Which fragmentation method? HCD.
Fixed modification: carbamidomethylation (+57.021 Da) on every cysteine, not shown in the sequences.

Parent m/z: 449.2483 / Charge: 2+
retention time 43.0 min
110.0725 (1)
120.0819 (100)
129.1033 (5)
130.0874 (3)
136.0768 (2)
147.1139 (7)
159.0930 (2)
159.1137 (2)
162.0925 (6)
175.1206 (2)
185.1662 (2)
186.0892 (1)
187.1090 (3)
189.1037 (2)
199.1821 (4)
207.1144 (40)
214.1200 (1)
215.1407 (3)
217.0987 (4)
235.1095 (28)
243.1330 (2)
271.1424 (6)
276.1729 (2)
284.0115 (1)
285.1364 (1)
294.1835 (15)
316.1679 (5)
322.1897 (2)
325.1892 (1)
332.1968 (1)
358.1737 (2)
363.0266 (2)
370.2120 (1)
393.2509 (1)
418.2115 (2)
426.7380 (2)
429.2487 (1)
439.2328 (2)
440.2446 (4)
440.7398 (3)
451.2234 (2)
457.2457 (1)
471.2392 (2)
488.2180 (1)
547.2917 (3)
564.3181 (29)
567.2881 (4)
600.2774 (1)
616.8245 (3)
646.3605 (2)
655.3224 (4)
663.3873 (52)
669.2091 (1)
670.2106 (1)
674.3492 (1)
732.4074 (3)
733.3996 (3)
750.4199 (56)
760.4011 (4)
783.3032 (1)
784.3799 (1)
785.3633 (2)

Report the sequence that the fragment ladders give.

Precursor m/z 449.2483 at 2+ works out to 896.482 Da neutral mass.

y ladder (C-terminus first), start = water + proton (19.018):
y1 147.1139: +128.0961 = K
y2 294.1835: +147.0696 = F
y3 393.2509: +99.0674 = V
y5 564.3181: +171.0672 = tentatively G + N, order unknown
y6 663.3873: +99.0692 = V
y7 750.4199: +87.0326 = S
The gap from the last y ion to the whole peptide (MH+) is 147.07, which corresponds to F

Putting the steps together: FSV[gap 171.0672]VFK. This is not a full sequence.

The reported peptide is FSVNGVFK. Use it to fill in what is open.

- NG: calculated 171.064, observed 171.0672
Whole peptide: calculated 896.476 Da, measured 896.482.

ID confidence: 99%
What each peak is:
  147.1139 y(1)
  294.1835 y(2)
  393.2509 y(3)
  564.3181 y(5)
  663.3873 y(6)
  332.1968 y(6) 2+
  750.4199 y(7)
  235.1095 b(2)
  129.1033 y(1)-H2O
  130.0874 y(1)-NH3
  276.1729 y(2)-H2O
  547.2917 y(5)-NH3
  646.3605 y(6)-NH3
  732.4074 y(7)-H2O
  733.3996 y(7)-NH3
  217.0987 b(2)-H2O
  316.1679 b(3)-H2O
  488.2180 b(5)-NH3
  207.1144 a(2)
  440.2446 precursor-H2O 2+
  440.7398 precursor-NH3 2+
  159.1137 internal-SV-CO
  187.1090 internal-SV
  214.1200 internal-VN
  271.1424 internal-VNG
  358.1737 internal-SVNG
  370.2120 internal-VNGV
  418.2115 internal-NGVF
  120.0819 Imm-F